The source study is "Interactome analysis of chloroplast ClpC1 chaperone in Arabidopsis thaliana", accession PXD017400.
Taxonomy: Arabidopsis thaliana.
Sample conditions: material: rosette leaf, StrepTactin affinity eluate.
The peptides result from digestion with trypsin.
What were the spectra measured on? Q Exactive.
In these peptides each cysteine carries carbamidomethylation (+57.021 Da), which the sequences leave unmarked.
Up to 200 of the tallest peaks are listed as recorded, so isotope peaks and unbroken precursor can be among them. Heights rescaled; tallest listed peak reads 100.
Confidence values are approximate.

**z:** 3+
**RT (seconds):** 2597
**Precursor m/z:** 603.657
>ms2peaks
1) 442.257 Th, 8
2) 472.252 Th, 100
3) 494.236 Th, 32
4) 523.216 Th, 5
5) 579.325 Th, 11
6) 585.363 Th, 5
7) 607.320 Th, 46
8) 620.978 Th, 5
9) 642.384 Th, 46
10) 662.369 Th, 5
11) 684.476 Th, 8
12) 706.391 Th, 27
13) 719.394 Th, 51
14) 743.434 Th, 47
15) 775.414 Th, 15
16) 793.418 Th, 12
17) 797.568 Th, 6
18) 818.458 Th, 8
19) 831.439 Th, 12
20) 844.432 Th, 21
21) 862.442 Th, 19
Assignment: DIQHIVSSWTGIPVEK (confidence 90%)
Modifications: none
Theoretical neutral mass: 1807.9468 Da
Share of listed intensity explained: 53%
Cleavages seen: 7 of 15
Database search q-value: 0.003
Protein: Chaperone protein ClpC1, chloroplastic (CLPC1, Q9FI56)
Protein positions: 575-590
Protein's organism: Arabidopsis thaliana
Order not fixed by the main ion series: D1-H4, S8-W9, I12-K16
Fragment annotation: 494.236 b4+ | 579.325 a5+ | 585.363 y5+ | 607.320 b5+ | 642.384 y6+ | 706.391 b6+ | 743.434 y7+ | 775.414 b7-H2O+ | 793.418 b7+ | 862.442 b8-H2O+